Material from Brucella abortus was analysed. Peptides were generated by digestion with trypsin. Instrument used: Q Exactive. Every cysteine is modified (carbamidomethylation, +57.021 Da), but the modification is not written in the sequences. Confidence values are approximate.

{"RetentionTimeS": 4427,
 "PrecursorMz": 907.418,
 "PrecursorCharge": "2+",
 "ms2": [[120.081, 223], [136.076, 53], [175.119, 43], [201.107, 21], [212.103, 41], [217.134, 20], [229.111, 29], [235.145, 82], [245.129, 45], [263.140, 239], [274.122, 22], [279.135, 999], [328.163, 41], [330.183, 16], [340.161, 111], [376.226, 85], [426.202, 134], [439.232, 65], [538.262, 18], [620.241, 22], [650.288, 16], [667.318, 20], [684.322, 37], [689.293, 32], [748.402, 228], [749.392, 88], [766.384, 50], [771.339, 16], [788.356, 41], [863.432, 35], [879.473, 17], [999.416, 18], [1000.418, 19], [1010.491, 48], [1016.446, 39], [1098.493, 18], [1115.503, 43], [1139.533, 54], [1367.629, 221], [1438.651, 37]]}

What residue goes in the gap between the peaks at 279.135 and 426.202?
Gap 147.067: phenylalanine (F), residue mass 147.068.

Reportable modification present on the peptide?
No, nothing to report.

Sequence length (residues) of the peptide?
15 residues long.

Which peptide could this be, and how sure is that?
SDFPNQVNNVLCFPY
Match confidence: almost certain, 99%
Also possible: none found

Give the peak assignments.
y2 at 279.135, imm F at 120.081, y11 at 1367.629, y3 at 426.202, internal PNQ at 340.161, internal PNQV at 439.232, imm Y at 136.076, internal FP at 245.129, b10 at 1115.503, b7 at 788.356, internal PN at 212.103, internal VNN at 328.163, b9 at 1016.446, b6 at 689.293, internal LC at 274.122, internal PNQVNN at 667.318, internal FP-CO at 217.134, b9-NH3 13C at 1000.418, b9-NH3 at 999.416, b10-NH3 at 1098.493, b7-NH3 at 771.339

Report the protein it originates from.
MaeB, NADP-dependent malic enzyme (maeB, Q57DB2), residues 320 to 334.

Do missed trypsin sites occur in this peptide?
None were missed.

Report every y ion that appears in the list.
y2, y3 and y11.

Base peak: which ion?
Assignment for m/z 279.135: y2, i.e. the last 2 residues (PY), charge 1+.